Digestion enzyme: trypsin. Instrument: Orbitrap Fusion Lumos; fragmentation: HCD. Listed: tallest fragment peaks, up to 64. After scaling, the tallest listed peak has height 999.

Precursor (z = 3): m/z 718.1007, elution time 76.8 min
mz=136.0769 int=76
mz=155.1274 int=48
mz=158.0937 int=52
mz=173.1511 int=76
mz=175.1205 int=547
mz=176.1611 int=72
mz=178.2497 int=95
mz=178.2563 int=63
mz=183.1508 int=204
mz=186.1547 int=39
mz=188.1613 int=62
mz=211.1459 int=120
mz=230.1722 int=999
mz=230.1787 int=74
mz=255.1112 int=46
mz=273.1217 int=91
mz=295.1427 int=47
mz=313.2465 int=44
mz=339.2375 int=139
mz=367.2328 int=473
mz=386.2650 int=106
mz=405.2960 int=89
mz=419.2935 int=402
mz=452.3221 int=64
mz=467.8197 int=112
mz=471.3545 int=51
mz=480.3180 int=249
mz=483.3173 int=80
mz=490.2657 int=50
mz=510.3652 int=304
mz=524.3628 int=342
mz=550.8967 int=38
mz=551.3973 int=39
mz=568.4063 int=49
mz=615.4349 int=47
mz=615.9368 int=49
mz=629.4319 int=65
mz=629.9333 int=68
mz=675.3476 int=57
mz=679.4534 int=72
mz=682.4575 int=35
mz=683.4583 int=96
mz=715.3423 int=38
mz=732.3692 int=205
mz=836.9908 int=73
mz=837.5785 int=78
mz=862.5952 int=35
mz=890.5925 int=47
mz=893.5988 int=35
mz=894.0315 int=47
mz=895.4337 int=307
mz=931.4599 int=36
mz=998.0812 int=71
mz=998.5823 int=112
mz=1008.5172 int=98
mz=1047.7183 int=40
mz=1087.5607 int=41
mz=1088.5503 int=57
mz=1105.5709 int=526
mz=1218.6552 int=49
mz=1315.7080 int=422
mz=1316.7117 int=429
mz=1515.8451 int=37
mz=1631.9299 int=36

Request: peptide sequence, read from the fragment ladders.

Precursor record: m/z 718.1007 | charge 3+ | neutral mass 2151.280 Da.

Take water plus a proton (19.018) as the start and read the y series from the C-terminus:
y1 175.1205: +156.1027 = R
y ion 490.2657: +315.1452 = unidentified residues
y ion 675.3476: +185.0819 = a gap, perhaps A + N, or G + Q
y ion 732.3692: +57.0216 = G
y ion 895.4337: +163.0645 = Y
y ion 1008.5172: +113.0835 = L/I
y ion 1105.5709: +97.0537 = P
y ion 1218.6552: +113.0843 = L/I
y ion 1315.7080: +97.0528 = P
Subtract the last y ion from the whole peptide (MH+): 836.58 = unidentified residues

We read the b series from the N-terminus, starting from a proton (1.007):
b1 367.2328: +366.2255 = H with the terminal +229.16
b2 480.3180: +113.0852 = L/I
b3 837.5785: +357.2605 = K(+229.16)
b5 1047.7183: +210.1398 = a gap, perhaps L/I + P

These steps get as far as [TMT6plex]-HLK[TMT6plex]PLPLYG<185.0819><315.1452>R, leaving the gaps open. L = Leu or Ile.

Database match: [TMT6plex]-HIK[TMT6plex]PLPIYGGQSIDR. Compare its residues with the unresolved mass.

GQ weighs 185.080, for the gap of 185.0819.
SID weighs 315.143, for the gap of 315.1452.
Peptide mass: 2151.257 Da (calculated).

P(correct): 0.99
Peak identities: 230.1722: whole tag | 175.1205: y1 | 1105.5709: y10 | 367.2328: b1 | 1316.7117: y12 iso1 | 1315.7080: y12 | 419.2935: b3^2 | 524.3628: b5^2 | 895.4337: y8 | 480.3180: b2 | 732.3692: y7 | 183.1508: int PL-CO | 339.2375: a1 | 211.1459: int PL | 467.8197: b4^2 | 1008.5172: y9 | 273.1217: y2-NH3 | 837.5785: b3 | 136.0769: immonium Y | 836.9908: y13^2 | 629.9333: b7^2 iso1 | 629.4319: b7^2 | 452.3221: a2 | 1088.5503: y10-NH3 | 675.3476: y6 | 158.0937: y1-NH3 | 471.3545: int IK[TMT6plex] | 490.2657: y4 | 568.4063: int IK[TMT6plex]P | 1218.6552: y11 | 1087.5607: y10-H2O | 1047.7183: b5 | 715.3423: y7-NH3